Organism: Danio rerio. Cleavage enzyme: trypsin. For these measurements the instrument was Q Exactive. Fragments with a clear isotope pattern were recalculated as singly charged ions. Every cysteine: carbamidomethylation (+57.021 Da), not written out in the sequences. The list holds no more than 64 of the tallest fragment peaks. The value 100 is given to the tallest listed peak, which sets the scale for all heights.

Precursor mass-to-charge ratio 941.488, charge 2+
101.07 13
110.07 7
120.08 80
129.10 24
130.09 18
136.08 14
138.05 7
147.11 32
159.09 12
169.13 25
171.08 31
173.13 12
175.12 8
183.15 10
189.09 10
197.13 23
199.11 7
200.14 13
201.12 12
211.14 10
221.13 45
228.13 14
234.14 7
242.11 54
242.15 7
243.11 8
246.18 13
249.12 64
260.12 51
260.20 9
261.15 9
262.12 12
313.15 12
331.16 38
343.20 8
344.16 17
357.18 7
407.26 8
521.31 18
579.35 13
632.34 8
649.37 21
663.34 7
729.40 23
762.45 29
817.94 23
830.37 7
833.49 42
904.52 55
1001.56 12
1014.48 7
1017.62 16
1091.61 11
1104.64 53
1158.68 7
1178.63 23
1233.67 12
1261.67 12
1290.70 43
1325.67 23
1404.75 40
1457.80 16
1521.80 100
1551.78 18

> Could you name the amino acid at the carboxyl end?
K = lysine.

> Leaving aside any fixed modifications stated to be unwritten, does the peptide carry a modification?
None to report.

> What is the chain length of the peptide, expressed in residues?
It has 18 residues.

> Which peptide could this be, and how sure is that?
STAAFNGESLAALQNFLK (99%)

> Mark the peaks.
y1 at 147.11, y2 at 260.20, y3 at 407.26, y4 at 521.31, y5 at 649.37, y6 at 762.45, y7 at 833.49, y8 at 904.52, y9 at 1017.62, y10 at 1104.64, y12 at 1290.70, y13 at 1404.75, b2 at 189.09, b3 at 260.12, b4 at 331.16, y1-18 at 129.10, y1-17 at 130.09, y5-17 at 632.34, b2-18 at 171.08, b3-18 at 242.11, b4-18 at 313.15, internal SL-28 at 173.13, internal SL at 201.12, internal LQ at 242.15, internal QN at 243.11, internal FN at 262.12, internal SLAA at 343.20, immonium Q at 101.07, immonium F at 120.08